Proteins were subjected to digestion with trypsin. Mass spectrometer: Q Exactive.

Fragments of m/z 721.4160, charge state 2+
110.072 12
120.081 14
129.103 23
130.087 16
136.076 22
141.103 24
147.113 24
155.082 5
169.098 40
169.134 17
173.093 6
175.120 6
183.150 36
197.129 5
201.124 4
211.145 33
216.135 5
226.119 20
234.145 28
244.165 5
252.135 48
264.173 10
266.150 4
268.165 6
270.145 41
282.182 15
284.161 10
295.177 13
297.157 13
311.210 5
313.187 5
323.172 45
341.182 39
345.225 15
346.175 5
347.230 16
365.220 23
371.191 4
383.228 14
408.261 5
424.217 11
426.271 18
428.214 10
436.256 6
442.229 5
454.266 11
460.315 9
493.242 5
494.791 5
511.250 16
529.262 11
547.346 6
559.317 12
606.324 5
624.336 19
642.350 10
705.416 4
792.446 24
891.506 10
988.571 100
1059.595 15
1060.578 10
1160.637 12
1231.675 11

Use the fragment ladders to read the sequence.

Precursor at m/z 721.4160 and 2+, hence neutral mass 1440.817 Da.

Stepping through the y ions from the C-terminus, beginning from water plus a proton (19.018):
y1 147.113: +128.095 = K
y2 234.145: +87.032 = S
y3 347.230: +113.085 = L/I
y4 460.315: +113.085 = L/I
y5 547.346: +87.031 = S
y7 705.416: +158.070 = tentatively A + S, or G + T, order unknown
y8 792.446: +87.030 = S
y9 891.506: +99.060 = V
y10 988.571: +97.065 = P
y11 1059.595: +71.024 = A
y12 1160.637: +101.042 = T
y13 1231.675: +71.038 = A
MH+ exceeds the last y ion by 210.15, corresponding to tentatively L/I + P, order unknown

The b ladder begins at 1.007 (a proton) and is read from the N-terminus:
b2 211.145: +210.138 = tentatively L/I + P, order unknown
b3 282.182: +71.037 = A
b4 383.228: +101.046 = T
b5 454.266: +71.038 = A

Combined: <gap 210.138>ATAPVS<gap 158.070>SLLSK. These steps give only the mass of each gap. L stands for leucine or isoleucine, which have the same mass.

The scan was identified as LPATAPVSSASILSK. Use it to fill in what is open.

The gap of 210.138 is LP, calculated 210.137.
The gap of 158.070 is SA, calculated 158.069.
The whole peptide comes to 1440.819 Da, against 1440.817 measured.

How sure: firm
Ion assignments: y10 988.57; PAT-H2O internal 252.14; PAT internal 270.15; PA internal 169.10; PATA internal 341.18; a2 183.15; b2 211.15; y2 234.15; PA-CO internal 141.10; y8 792.45; y1 147.11; y1-H2O 129.10; b4-H2O 365.22; a5 426.27; PV-CO internal 169.13; y3 347.23; y1-NH3 130.09; y11 1059.60; b3 282.18; b4 383.23; y12 1160.64; y13 1231.68; PVSSAS internal 529.26; b5 454.27; PVS internal 284.16; b3-H2O 264.17; y9 891.51; y4 460.32; b5-H2O 436.26; APV internal 268.17; AT internal 173.09; y5 547.35; y2-H2O 216.14; y10++ 494.79; PVSSA internal 442.23; AT-H2O internal 155.08; PV internal 197.13; PVS-H2O internal 266.15; SI internal 201.12; PVSS internal 371.19; y7 705.42